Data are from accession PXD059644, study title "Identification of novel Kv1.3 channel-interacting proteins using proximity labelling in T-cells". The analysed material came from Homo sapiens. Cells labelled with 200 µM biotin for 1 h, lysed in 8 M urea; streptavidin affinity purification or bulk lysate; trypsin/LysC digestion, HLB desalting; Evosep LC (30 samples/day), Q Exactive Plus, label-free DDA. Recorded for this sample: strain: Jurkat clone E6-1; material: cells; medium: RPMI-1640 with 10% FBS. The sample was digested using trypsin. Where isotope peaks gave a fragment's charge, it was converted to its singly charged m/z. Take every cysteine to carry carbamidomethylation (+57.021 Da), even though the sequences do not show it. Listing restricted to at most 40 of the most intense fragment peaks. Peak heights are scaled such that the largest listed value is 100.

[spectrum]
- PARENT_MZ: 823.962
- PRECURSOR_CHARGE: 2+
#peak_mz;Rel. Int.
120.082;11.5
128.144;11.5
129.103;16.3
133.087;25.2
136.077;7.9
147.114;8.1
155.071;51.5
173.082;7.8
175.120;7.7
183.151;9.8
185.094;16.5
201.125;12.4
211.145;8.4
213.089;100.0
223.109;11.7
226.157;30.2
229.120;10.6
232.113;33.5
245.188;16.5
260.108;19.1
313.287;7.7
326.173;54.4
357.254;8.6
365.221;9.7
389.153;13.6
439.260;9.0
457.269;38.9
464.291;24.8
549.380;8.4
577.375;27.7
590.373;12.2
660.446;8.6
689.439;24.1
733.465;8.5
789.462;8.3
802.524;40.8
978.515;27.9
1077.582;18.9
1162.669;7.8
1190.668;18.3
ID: CVEPKPPGLVLPDLL (confidence 90%)
Molecular formula: C76H127N17O21S; Calculated monoisotopic mass: 1645.9113 Da; Explained intensity: 42%; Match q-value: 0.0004; Protein match: Synergin gamma (SYNRG, Q9UMZ2); Position in protein: 1300-1314; Taxon: Homo sapiens; Precursor neutral mass: 1645.909 Da; Cleavage: one end was not made by the enzyme; Order not fixed by the main ion series: C1-V2, P4-L9, P12-D13
Fragment assignments: 232.113: a2, 245.188: y2, 260.108: b2, 326.173: internal VEP, 365.221: internal PPGL, 389.153: b3, 439.260: y4-H2O, 457.269: y4, 464.291: internal PPGLV, 577.375: internal PPGLVL, 590.373: internal PKPPGL, 978.515: b9, 1077.582: b10, 1162.669: a11, 1190.668: b11